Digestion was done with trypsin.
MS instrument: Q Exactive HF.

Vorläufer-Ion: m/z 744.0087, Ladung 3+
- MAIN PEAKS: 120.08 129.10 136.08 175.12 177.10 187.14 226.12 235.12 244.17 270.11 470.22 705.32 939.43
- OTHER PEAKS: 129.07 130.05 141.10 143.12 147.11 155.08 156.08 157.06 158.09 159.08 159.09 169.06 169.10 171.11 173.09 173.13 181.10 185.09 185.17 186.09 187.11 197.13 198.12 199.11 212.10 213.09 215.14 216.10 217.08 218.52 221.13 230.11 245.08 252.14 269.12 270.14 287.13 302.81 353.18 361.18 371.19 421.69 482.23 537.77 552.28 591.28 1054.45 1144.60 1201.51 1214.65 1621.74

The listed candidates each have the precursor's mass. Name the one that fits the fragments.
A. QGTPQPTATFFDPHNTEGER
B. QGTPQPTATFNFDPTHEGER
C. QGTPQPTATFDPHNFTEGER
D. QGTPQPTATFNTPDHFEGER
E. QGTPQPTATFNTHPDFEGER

Option A, QGTPQPTATFFDPHNTEGER. Matches among the b and y ions: 13 for A, 7 for B, 8 for C, 7 for D and 7 for E.

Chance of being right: 0.99
Assigned peaks: 120.08: imm(F), 158.09: a2, 169.06: b2-17, 175.12: y1, 181.10: y3^2+, 186.09: b2, 252.14: int PTA-18, 269.12: b3-18, 270.11: b3-17, 270.14: int PTA, 287.13: b3, 361.18: y3, 371.19: int PTAT, 421.69: y7^2+, 470.22: y8^2+, 591.28: y5, 705.32: y6, 939.43: y8, 1054.45: y9, 1201.51: y10, 1621.74: y14